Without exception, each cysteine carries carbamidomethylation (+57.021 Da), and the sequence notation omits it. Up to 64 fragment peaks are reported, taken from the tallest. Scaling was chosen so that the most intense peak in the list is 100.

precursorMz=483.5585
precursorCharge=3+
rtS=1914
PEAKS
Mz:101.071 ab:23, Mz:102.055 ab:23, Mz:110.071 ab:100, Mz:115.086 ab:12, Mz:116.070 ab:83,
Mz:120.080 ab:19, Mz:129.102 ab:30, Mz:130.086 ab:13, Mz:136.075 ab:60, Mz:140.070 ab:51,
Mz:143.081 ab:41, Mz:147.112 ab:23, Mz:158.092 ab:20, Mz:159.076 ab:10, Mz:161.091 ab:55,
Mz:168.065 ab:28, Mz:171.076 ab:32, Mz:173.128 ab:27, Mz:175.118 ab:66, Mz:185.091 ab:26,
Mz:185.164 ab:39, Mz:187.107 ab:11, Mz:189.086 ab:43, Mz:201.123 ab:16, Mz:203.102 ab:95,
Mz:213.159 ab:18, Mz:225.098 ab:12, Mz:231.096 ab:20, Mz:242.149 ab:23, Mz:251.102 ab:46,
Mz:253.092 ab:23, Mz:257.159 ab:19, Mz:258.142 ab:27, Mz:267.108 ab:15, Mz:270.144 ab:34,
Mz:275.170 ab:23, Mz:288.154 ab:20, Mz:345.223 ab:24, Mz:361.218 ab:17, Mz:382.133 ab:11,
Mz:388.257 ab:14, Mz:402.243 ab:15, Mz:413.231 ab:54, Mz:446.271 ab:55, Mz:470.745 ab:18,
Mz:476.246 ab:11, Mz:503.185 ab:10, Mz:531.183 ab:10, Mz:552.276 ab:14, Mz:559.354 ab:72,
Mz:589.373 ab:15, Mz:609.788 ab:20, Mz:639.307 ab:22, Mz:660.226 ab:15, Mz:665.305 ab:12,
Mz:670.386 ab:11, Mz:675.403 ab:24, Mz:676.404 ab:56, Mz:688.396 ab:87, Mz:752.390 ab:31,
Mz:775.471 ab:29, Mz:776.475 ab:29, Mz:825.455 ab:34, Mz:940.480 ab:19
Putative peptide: TEDYDHEITGLR 99%
Modified residues: none
Chemical formula: C61H93N17O24
Theoretical neutral mass: 1447.6579 Da
Mass error: -2.9 ppm
Explained intensity: 42%
From protein: Pancreatic adenocarcinoma up-regulated factor (ZG16B, Q96DA0)
Species: Homo sapiens
Measured neutral mass: 1447.654 Da
Peptide ends: one end was not made by the enzyme
Order not fixed by the main ion series: T1-E2, G10-L11
Labelled peaks: 175.118 y1 | 345.223 y3 | 446.271 y4 | 559.354 y5 | 688.396 y6 | 825.455 y7 | 413.231 y7^2+ | 940.480 y8 | 470.745 y8^2+ | 552.276 y9^2+ | 609.788 y10^2+ | 231.096 b2 | 158.092 y1-NH3 | 670.386 y6-H2O | 665.305 y11-H2O^2+ | 203.102 a2 | 382.133 internal-DHE | 531.183 internal-DYDH | 102.055 E immonium | 110.071 H immonium | 136.075 Y immonium

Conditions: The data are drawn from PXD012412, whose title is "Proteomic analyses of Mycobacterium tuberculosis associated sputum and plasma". Species listed for the study: Mycobacterium tuberculosis and Homo sapiens. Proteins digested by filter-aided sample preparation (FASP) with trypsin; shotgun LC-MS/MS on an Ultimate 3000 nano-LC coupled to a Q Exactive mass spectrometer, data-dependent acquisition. Conditions of this sample: extract: FASP tryptic digest. Enzyme used for proteolysis: trypsin. Acquisition details: instrument Q Exactive, fragmentation HCD.